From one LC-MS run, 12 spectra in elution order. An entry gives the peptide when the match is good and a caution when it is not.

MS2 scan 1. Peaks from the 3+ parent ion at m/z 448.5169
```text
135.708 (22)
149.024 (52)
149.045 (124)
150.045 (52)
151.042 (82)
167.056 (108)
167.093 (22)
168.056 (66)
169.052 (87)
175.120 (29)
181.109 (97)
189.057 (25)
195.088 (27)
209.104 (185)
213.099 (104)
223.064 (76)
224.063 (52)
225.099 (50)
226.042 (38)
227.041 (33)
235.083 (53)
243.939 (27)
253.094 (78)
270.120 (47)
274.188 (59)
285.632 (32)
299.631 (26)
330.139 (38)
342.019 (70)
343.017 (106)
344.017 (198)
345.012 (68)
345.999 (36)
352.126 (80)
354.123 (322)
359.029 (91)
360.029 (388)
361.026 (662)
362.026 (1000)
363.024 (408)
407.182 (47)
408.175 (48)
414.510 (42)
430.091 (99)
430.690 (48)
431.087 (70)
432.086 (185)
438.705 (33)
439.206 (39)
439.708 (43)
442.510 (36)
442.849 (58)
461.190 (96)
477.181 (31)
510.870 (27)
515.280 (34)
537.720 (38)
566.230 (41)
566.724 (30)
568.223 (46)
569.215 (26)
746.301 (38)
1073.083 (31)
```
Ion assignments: y2 at 213.099, y3 at 270.120, y4 at 407.182, y6++ at 330.139, y7 at 746.301, y10++ at 568.223, b2 at 209.104, b4 at 461.190, b5++ at 299.631, b9++ at 537.720, b10++ at 566.230, y2-H2O at 195.088, a2 at 181.109, precursor-H2O+++ at 442.510, precursor-NH3+++ at 442.849
Top candidate: HAHDHSHDHGHG [probable]

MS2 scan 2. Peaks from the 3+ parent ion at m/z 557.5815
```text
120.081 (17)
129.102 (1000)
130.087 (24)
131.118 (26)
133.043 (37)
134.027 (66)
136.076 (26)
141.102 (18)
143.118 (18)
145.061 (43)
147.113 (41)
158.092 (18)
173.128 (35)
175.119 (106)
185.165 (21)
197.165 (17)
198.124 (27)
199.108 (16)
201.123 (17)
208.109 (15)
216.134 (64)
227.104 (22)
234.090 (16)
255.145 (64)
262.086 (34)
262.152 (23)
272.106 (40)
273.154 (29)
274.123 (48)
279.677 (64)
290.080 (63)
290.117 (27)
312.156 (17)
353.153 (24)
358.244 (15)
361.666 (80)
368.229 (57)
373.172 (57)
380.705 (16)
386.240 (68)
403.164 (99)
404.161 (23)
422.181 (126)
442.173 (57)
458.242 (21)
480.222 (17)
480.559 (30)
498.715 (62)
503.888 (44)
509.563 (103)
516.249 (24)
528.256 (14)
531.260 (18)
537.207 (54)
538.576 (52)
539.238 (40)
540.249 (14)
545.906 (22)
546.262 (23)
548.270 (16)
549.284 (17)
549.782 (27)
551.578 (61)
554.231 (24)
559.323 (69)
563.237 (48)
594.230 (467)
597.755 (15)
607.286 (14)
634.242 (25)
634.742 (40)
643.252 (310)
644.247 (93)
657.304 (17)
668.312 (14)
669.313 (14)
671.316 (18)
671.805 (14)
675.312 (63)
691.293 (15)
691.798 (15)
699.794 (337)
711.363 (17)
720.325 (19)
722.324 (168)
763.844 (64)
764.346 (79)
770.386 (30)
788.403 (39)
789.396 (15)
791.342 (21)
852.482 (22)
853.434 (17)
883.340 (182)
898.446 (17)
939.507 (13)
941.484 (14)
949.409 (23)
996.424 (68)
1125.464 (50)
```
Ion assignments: none
Top candidate: none found

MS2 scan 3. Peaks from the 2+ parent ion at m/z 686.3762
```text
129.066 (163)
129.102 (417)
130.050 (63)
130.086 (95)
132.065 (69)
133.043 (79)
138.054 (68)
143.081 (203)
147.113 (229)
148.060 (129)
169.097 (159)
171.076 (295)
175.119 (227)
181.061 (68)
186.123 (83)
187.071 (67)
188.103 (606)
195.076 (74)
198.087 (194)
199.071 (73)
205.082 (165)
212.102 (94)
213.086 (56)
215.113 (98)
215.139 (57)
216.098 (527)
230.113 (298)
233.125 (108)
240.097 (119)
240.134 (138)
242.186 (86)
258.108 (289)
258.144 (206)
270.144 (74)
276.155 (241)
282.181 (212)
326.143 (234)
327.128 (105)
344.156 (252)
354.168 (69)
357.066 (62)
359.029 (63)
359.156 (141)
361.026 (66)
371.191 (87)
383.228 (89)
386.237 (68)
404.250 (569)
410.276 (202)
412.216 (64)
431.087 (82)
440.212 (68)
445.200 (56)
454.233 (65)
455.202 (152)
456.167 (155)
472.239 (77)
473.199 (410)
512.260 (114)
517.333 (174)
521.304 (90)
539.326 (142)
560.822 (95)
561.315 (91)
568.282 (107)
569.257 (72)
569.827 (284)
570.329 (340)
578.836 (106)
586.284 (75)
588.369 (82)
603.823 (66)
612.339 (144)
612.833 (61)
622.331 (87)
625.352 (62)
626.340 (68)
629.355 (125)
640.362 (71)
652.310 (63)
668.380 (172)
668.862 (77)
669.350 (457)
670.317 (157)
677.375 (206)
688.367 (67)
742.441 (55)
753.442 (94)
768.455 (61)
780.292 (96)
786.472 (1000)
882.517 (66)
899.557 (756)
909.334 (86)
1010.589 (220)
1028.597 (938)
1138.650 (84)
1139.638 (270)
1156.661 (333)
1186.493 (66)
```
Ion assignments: y1 at 147.113, y2 at 276.155, y3 at 404.250, y4 at 517.333, y5 at 588.369, y7 at 786.472, y8 at 899.557, y9 at 1028.597, y10 at 1156.661, y10++ at 578.836, y11++ at 629.355, b2 at 216.098, b3 at 344.156, b4 at 473.199, b5 at 586.284, y1-H2O at 129.102, y1-NH3 at 130.086, y2-H2O at 258.144, y3-H2O at 386.237, y7-H2O at 768.455, y9-H2O at 1010.589, y10-H2O at 1138.650, y10-NH3 at 1139.638, y10-H2O++ at 569.827, b2-H2O at 198.087, b2-NH3 at 199.071, b3-H2O at 326.143, b3-NH3 at 327.128, b4-NH3 at 456.167, b5-NH3 at 569.257, a2 at 188.103, a4 at 445.200, precursor-H2O++ at 677.375, PA internal at 169.097, TQ-H2O internal at 212.102, LT internal at 215.139, TQ internal at 230.113, IK internal at 242.186, QQ(deam) internal at 258.108, TPA internal at 270.144, PAI internal at 282.181, TQQ(deam) internal at 359.156, QQ(deam)L internal at 371.191, LTPA internal at 383.228, PAIK internal at 410.276, TQQ(deam)L internal at 472.239, y10-H2O++ 13C at 570.329
Top candidate: NTQQ(deam)LTPAIKEK [secure]

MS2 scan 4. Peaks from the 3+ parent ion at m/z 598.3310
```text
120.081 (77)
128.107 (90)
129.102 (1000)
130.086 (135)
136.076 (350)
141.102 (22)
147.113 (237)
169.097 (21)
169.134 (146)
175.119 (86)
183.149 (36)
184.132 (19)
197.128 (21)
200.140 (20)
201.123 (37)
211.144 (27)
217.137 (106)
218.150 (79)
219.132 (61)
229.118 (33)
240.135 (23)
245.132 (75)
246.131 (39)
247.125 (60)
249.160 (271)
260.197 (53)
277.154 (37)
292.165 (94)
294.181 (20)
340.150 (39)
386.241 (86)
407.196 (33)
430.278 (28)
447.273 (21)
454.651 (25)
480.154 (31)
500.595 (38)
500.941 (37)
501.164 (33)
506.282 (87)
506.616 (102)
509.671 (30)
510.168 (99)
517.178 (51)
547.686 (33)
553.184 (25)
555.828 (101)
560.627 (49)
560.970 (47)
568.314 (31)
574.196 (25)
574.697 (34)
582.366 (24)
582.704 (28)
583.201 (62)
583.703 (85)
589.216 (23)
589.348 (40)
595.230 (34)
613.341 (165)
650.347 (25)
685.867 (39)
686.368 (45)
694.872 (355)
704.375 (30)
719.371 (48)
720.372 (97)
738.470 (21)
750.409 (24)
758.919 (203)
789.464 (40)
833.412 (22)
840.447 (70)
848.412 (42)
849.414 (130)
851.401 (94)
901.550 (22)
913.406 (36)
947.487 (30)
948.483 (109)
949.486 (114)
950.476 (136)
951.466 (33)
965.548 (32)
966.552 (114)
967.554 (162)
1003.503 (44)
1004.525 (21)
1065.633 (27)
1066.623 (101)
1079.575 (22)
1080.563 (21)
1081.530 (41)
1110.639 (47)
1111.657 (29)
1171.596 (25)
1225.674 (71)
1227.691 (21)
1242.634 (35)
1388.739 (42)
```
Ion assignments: y1 at 147.113, y2 at 218.150, y4 at 386.241, y6 at 582.366, y7 at 738.470, y10 at 1110.639, y10++ at 555.828, y11 at 1225.674, y11++ at 613.341, y12 at 1388.739, y12++ at 694.872, y13++ at 758.919, y13+++ at 506.282, y14++ at 840.447, b2 at 277.154, b4 at 568.314, b11++ at 704.375, y1-H2O at 129.102, y1-NH3 at 130.086, y2-H2O at 200.140, y2-NH3 at 201.123, y13-NH3++ at 750.409, a2 at 249.160, PAA internal at 240.135, PVP internal at 294.181, KYN(deam) internal at 407.196, imm. Y at 136.076, y13+++ 13C at 506.616
Top candidate: LYKYN(deam)C(cam)VIRPVPAAK [secure]

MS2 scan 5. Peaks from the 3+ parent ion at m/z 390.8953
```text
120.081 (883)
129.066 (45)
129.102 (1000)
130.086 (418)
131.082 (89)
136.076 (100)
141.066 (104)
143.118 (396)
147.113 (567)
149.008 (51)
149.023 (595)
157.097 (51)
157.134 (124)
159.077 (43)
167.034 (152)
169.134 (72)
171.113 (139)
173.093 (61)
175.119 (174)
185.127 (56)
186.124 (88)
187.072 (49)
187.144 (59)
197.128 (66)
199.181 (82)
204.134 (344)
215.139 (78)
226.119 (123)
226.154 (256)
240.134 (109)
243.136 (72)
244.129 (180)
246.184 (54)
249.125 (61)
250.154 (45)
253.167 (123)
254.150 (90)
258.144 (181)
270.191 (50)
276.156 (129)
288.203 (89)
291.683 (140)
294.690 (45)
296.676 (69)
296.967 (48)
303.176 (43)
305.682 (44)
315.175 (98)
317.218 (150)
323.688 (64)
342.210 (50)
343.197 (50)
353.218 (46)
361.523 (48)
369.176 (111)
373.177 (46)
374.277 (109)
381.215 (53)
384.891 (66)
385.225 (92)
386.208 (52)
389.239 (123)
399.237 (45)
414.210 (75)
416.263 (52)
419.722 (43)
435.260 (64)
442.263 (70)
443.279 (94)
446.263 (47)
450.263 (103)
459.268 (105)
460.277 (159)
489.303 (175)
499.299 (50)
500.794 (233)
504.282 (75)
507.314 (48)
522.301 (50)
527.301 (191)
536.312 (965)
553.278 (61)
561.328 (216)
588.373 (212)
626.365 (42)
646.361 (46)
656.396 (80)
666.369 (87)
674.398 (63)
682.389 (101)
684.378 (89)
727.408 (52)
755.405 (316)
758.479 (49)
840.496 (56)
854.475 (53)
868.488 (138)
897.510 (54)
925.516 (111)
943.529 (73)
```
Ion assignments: y1 at 147.113, y2 at 276.156, y3 at 389.239, y4 at 460.277, y5 at 561.328, y8++ at 450.263, b2 at 159.077, b4 at 369.176, b6++ at 305.682, y1-H2O at 129.102, y1-NH3 at 130.086, y2-H2O at 258.144, y4-H2O at 442.263, y6-H2O at 656.396, b2-H2O at 141.066, b3-H2O at 254.150, b5-H2O++ at 240.134, b6-H2O++ at 296.676, a2 at 131.082, precursor-H2O+++ at 384.891, precursor-NH3+++ at 385.225
Top candidate: GTID(-h2o)KLTALEK [favoured] / GT(-h2o)IDKLTALEK [outside chance]

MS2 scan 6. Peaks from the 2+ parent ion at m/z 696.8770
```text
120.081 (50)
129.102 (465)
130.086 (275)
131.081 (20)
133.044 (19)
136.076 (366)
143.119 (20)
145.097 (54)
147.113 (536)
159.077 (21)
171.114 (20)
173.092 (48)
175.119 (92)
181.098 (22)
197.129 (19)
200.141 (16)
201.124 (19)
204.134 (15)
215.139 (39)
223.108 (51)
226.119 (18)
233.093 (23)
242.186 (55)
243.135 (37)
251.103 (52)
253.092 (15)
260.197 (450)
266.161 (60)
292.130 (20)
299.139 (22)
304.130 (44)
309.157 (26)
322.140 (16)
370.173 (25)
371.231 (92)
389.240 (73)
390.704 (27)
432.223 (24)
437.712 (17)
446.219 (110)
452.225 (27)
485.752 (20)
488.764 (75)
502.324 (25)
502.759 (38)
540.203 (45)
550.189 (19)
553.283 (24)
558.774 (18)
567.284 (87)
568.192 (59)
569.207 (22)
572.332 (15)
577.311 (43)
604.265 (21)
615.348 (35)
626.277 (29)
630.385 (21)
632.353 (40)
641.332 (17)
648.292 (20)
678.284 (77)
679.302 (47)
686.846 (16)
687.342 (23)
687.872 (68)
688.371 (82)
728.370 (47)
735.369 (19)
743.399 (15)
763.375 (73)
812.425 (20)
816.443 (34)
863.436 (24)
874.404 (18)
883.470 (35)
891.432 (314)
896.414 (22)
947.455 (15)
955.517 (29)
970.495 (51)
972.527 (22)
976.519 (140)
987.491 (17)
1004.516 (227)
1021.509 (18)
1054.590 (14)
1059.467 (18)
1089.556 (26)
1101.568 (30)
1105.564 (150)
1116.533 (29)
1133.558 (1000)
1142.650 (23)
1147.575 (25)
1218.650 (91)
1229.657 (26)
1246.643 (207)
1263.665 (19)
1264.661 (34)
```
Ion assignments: y1 at 147.113, y2 at 260.197, y3 at 389.240, y4 at 502.324, y5 at 630.385, y7 at 816.443, y10 at 1142.650, y11++ at 615.348, b2 at 251.103, b3 at 322.140, b5 at 577.311, b7 at 763.375, b8 at 891.432, b8++ at 446.219, b9 at 1004.516, b9++ at 502.759, b10 at 1133.558, b10++ at 567.284, b11 at 1246.643, y1-H2O at 129.102, y1-NH3 at 130.086, y2-H2O at 242.186, y3-H2O at 371.231, y8-NH3 at 955.517, y9-NH3 at 1054.590, b2-H2O at 233.093, b3-H2O at 304.130, b6-NH3++ at 309.157, b8-NH3 at 874.404, b9-NH3 at 987.491, b10-NH3 at 1116.533, b10-NH3++ at 558.774, a2 at 223.108, a8 at 863.436, a9 at 976.519, a10 at 1105.564, a11 at 1218.650, precursor-H2O++ at 687.872, precursor-NH3++ at 688.371, SA-CO internal at 131.081, AV-CO internal at 143.119, SA internal at 159.077, AV internal at 171.114, LE-CO internal at 215.139, LE internal at 243.135, imm. Y at 136.076
Top candidate: YSAVRGEQLEIK [uncertain] / YSAVRGEQIEIK [uncertain]

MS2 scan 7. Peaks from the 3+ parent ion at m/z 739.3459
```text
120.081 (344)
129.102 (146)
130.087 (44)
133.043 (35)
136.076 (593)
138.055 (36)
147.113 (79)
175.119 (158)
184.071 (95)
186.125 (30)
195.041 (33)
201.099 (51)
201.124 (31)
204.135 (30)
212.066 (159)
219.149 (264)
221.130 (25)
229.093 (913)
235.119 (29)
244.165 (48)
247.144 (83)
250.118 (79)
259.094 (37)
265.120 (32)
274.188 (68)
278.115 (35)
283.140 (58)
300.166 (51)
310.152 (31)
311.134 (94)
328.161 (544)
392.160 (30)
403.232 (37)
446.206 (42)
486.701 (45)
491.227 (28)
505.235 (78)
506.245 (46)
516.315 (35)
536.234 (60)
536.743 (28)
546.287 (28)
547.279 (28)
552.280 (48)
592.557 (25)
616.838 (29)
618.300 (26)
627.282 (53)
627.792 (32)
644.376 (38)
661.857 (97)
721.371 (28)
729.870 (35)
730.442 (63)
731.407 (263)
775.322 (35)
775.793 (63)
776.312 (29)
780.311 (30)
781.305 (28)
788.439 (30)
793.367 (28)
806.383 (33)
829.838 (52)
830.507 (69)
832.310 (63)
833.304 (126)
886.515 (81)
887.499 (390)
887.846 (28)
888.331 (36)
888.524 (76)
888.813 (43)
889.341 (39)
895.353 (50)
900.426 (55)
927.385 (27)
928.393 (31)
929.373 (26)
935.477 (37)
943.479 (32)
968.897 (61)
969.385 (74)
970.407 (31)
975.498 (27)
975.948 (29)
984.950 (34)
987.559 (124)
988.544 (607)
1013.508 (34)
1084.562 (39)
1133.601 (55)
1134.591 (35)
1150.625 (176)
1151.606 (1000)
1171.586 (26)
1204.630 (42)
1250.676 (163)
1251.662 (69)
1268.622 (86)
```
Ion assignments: y1 at 147.113, y7 at 900.426, y8 at 1013.508, y9 at 1084.562, y10 at 1171.586, y11 at 1268.622, y14++ at 806.383, y17++ at 984.950, b2 at 247.144, b4 at 505.235, y1-H2O at 129.102, y1-NH3 at 130.087, y11-CH4SO at 1204.630, y17-H2O++ at 975.948, a2 at 219.149, imm. F at 120.081
Top candidate: FVEEVDNNPSALSEM(ox)DKFK at M+1 [favoured]

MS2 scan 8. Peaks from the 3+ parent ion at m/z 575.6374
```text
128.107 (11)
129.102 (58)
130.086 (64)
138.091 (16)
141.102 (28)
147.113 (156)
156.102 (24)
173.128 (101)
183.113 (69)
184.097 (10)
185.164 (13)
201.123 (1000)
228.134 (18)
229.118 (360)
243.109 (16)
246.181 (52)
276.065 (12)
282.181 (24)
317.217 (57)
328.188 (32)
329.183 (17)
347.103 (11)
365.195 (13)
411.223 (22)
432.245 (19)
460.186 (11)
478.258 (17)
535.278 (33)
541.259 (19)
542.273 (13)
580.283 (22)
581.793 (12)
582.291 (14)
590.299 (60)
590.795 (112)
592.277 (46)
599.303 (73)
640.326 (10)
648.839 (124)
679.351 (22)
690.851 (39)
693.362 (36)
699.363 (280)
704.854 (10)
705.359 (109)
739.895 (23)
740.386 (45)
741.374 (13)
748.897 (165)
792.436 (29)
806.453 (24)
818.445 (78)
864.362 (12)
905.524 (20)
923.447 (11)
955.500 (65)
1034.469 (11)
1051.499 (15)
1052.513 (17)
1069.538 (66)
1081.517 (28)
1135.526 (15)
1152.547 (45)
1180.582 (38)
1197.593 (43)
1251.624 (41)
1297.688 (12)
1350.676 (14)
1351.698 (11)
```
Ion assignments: y1 at 147.113, y2 at 246.181, y3 at 317.217, y4 at 432.245, y5 at 592.277, y6 at 705.359, y7 at 818.445, y8 at 955.500, y8++ at 478.258, y9 at 1069.538, y9++ at 535.278, y10 at 1197.593, y10++ at 599.303, y11++ at 648.839, y12++ at 699.363, y13++ at 748.897, b2 at 229.118, b3 at 328.188, b12++ at 704.854, y1-H2O at 129.102, y1-NH3 at 130.086, y9-NH3 at 1052.513, y10-NH3 at 1180.582, y10-H2O++ at 590.299, y10-NH3++ at 590.795, y11-NH3++ at 640.326, y12-NH3++ at 690.851, y13-H2O++ at 739.895, y13-NH3++ at 740.386, b4-H2O at 411.223, a2 at 201.123, VQ internal at 228.134, QN internal at 243.109, C(cam)D internal at 276.065, TVQ internal at 329.183, C(cam)DA internal at 347.103, NHI internal at 365.195, IC(cam)DA internal at 460.186
Top candidate: DLVTVQNHIIC(cam)DAVK [favoured]

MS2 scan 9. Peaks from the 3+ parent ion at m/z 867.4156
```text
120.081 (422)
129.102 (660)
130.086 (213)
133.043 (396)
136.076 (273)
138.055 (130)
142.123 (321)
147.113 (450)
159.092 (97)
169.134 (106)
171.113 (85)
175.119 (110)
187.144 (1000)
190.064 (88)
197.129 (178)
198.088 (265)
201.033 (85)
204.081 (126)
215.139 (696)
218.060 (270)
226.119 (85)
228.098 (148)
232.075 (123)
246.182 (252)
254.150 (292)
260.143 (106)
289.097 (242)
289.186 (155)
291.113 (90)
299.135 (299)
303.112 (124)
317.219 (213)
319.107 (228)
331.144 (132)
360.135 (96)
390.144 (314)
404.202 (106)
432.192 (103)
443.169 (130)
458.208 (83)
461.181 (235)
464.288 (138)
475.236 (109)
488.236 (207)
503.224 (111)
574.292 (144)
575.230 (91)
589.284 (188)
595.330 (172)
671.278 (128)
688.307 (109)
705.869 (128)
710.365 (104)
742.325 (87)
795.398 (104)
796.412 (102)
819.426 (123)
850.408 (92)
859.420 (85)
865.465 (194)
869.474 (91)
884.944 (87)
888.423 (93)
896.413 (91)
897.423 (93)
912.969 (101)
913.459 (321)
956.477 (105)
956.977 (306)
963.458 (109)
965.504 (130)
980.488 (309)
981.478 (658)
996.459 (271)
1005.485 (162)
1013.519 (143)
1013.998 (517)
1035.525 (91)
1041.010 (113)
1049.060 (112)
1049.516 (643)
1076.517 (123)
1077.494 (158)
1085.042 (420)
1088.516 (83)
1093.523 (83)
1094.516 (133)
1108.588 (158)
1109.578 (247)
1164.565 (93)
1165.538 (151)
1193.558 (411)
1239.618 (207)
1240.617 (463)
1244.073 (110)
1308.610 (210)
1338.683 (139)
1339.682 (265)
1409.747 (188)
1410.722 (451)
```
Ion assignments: y1 at 147.113, y2 at 246.182, y9 at 981.478, y10 at 1109.578, y11 at 1240.617, y12 at 1339.682, y13 at 1410.722, y13++ at 705.869, y15++ at 819.426, y16++ at 884.944, y17++ at 913.459, y18++ at 956.977, y19++ at 1013.998, y20++ at 1049.516, y21++ at 1085.042, y23++ at 1193.558, y24++ at 1244.073, b2 at 215.139, b4 at 432.192, b5 at 503.224, b7 at 688.307, y1-H2O at 129.102, y1-NH3 at 130.086, y8-NH3 at 850.408, y19-NH3++ at 1005.485, y20-NH3++ at 1041.010, y21-NH3++ at 1076.517, b2-H2O at 197.129, b3-H2O at 254.150, b7-NH3 at 671.278, a2 at 187.144, a5 at 475.236, AV internal at 171.113, GC(cam)-CO internal at 190.064, C(cam)A-CO internal at 204.081, GC(cam) internal at 218.060, C(cam)A internal at 232.075, MK internal at 260.143, GC(cam)A internal at 289.097, C(cam)AA internal at 303.112, TGC(cam) internal at 319.107, GC(cam)AA internal at 360.135, TGC(cam)A internal at 390.144, imm. F at 120.081, imm. C(cam) at 133.043
Top candidate: ITGC(cam)AANSGMNIAVMKNGVNM(ox)FGVK [favoured]

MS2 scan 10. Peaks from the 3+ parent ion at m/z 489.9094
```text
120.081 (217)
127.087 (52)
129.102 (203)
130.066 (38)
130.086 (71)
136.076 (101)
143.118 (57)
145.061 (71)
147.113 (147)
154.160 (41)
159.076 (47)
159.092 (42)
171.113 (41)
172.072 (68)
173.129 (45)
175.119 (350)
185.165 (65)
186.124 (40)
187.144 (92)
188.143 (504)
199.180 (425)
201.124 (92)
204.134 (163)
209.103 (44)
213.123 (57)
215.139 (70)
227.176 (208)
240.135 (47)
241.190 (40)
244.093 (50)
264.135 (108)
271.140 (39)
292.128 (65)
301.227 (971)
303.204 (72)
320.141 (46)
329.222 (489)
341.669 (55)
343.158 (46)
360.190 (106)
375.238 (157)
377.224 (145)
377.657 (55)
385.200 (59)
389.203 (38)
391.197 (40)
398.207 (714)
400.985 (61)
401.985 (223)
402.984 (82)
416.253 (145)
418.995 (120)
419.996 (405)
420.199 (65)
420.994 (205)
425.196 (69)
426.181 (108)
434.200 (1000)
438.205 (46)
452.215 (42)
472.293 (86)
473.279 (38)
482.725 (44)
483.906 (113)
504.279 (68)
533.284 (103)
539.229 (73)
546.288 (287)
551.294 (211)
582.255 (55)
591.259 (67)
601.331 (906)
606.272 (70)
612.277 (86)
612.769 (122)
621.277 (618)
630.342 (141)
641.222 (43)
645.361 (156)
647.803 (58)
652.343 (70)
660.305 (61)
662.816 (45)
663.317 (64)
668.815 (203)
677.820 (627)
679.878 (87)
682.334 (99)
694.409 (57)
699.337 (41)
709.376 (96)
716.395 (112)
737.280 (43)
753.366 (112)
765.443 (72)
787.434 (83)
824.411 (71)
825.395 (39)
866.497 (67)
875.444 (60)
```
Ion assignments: y1 at 175.119, y3 at 375.238, y4 at 504.279, y5 at 601.331, y6++ at 377.657, y7++ at 426.181, y11++ at 621.277, y12++ at 677.820, y12+++ at 452.215, b2 at 227.176, y6-NH3 at 737.280, y11-H2O++ at 612.277, y11-NH3++ at 612.769, y12-H2O++ at 668.815, a2 at 199.180, precursor-H2O+++ at 483.906, SGF internal at 292.128, SGFV internal at 391.197, imm. F at 120.081
Top candidate: ILSGFVPDPESLR plus a calcium ion in place of two protons (+37.947 Da), site not determined [probable]

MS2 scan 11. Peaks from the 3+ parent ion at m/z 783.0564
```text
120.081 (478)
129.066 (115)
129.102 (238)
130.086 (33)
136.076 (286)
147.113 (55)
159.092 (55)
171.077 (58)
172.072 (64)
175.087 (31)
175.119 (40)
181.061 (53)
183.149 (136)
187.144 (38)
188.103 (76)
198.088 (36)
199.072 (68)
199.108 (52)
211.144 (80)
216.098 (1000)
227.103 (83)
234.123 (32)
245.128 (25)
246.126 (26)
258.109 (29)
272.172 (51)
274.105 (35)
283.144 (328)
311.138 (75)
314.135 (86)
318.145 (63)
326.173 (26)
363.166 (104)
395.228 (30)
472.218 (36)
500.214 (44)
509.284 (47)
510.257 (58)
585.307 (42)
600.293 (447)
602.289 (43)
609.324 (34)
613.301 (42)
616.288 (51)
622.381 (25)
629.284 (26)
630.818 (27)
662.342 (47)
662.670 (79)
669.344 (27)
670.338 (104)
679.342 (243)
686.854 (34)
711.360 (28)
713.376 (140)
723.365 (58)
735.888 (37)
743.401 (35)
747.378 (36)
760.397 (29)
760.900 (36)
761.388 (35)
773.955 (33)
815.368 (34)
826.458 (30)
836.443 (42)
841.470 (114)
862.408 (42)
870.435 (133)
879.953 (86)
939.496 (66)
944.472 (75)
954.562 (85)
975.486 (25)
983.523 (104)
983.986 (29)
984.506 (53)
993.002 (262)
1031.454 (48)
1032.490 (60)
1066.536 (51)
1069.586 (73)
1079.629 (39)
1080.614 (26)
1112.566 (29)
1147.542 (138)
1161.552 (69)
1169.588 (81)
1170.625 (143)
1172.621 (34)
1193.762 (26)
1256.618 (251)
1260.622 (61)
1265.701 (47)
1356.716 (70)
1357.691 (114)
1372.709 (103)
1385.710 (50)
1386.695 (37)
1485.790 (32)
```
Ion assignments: none
Top candidate: none found

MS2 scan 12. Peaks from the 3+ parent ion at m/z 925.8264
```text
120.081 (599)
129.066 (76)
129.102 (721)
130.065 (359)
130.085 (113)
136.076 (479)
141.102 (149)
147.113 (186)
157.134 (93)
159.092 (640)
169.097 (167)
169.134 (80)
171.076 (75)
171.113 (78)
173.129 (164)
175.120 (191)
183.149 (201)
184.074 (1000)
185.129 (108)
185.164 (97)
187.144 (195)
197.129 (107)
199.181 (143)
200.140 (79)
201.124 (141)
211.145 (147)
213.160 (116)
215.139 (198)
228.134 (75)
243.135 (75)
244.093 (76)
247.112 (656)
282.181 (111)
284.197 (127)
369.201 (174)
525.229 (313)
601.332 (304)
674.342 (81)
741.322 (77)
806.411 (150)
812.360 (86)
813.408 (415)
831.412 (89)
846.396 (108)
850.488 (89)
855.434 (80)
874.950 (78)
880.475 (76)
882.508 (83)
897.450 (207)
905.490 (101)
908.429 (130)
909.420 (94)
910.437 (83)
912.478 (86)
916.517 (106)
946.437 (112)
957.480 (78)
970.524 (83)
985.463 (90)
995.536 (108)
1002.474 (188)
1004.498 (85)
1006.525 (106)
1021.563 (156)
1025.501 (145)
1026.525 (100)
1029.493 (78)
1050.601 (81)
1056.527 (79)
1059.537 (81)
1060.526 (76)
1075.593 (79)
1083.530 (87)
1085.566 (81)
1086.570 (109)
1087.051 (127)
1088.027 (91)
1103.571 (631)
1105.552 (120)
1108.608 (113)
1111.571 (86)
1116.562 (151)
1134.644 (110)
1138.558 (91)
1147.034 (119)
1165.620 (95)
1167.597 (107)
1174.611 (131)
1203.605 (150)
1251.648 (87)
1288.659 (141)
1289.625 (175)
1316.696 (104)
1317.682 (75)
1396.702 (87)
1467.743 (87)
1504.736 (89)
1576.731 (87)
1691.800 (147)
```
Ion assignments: y1 at 175.120, y5 at 601.332, y7 at 813.408, y8 at 912.478, y9 at 1059.537, y10 at 1116.562, y11 at 1203.605, y12 at 1316.696, b19-NH3++ at 1021.563, imm. F at 120.081
Top candidate: ESTTNMVILDIKILSGFVPDPESLR at M+1 [probable]

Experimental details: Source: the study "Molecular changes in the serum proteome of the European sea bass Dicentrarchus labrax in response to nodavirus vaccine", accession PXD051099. Biological source: Dicentrarchus labrax. Conditions of this sample: material: blood serum. Digestion protease: trypsin. The spectra were recorded on Orbitrap Exploris 480.